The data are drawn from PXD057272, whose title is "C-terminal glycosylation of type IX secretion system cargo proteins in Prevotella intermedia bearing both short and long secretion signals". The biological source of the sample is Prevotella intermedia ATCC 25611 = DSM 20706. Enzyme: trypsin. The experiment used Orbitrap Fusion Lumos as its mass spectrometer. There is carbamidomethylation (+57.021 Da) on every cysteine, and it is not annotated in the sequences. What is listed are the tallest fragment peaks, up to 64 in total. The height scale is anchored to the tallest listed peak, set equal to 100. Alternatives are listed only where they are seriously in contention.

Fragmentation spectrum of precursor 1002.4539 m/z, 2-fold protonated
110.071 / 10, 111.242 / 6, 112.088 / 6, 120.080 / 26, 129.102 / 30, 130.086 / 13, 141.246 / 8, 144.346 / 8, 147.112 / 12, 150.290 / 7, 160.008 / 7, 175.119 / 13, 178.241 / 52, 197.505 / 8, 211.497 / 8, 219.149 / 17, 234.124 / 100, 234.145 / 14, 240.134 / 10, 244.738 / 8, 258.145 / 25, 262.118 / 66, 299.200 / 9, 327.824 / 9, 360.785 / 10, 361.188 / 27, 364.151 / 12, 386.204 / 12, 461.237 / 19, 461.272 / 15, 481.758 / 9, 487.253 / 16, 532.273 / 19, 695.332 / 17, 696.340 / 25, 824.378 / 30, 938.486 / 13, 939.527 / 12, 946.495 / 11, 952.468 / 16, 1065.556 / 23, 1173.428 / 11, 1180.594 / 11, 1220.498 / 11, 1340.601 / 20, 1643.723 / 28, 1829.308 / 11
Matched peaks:
- 147.112: y1 +K
- 461.237: y4 +GQE
- 532.273: y5 +A
- 695.332: y6 +Y
- 824.378: y7 +E
- 952.468: y8 +K
- 1065.556: y9 +L
- 1180.594: y10 +D
- 1340.601: y11 +C
- 1643.723: y14 +DST
- 262.118: b2 +NF
- 361.188: b3 +V
- 129.102: y1-H2O
- 130.086: y1-NH3
- 258.145: y2-H2O
- 386.204: y3-H2O
- 234.124: a2
- 364.151: int EYA
- 120.080: immonium F
Hits: {"NFVDSTCDLKEYAGQEK": "99%"}
PTMs: only the fixed ones
Mass error: -0.5 ppm
Intensity explained: 59%
Bonds covered: 11 of 16
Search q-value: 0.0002
Termini: one end was not made by the enzyme